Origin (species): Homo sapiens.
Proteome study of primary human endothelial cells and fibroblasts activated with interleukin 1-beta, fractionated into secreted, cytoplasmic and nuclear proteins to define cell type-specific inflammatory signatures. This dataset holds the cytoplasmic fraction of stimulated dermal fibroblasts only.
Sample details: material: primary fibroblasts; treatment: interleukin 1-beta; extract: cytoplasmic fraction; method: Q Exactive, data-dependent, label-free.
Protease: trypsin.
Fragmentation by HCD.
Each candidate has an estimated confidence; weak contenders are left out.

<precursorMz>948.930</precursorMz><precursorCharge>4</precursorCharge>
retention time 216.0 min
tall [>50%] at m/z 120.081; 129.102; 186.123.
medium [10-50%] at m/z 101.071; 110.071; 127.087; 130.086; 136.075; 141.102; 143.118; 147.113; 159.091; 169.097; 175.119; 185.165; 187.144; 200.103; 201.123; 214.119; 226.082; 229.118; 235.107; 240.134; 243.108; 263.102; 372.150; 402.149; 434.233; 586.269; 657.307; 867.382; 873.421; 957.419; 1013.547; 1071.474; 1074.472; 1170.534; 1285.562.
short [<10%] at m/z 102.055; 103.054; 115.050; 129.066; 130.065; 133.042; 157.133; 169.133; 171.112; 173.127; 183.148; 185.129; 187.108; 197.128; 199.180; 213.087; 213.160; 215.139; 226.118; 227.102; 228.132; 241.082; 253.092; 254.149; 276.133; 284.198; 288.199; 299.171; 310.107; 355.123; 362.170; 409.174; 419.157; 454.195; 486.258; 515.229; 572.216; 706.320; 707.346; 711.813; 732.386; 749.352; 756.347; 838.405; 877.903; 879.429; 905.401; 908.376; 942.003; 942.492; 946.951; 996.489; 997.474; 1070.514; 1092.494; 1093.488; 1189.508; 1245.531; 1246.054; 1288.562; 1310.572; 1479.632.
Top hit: NVNQEVVDFEKLDDYASAFQ(+0.98)GHDVGFC(+57.02)C(+57.02)LGTTR
Match confidence: 75%
Alternatives: NVN(+0.98)QEVVDFEKLDDYASAFQGHDVGFC(+57.02)C(+57.02)LGTTR (5%); NVNQ(+0.98)EVVDFEKLDDYASAFQGHDVGFC(+57.02)C(+57.02)LGTTR (5%)
The doubt is over which residue is modified.
Protein: Protein HTATIP2 (HTATIP2, Q9BUP3)
Position in protein: 64-96
Organism: Homo sapiens
Annotated peaks, assuming the first: {"y1": 175.119, "y4": 434.233, "y6": 707.346, "y7": 867.382, "y9": 1071.474, "y10": 1170.534, "y11": 1285.562, "y12++": 711.813, "y13": 1479.632, "y17++": 957.419, "y19++": 1074.472, "y21++": 1189.508, "y22++": 1246.054, "b2": 214.119, "y16-NH3++": 905.401, "a2": 186.123, "int. VDF": 362.170, "int. NQE": 372.150, "int. EKLD": 486.258, "immonium Q": 101.071, "immonium E": 102.055, "immonium H": 110.071, "immonium F": 120.081, "immonium C(cam)": 133.042, "immonium Y": 136.075}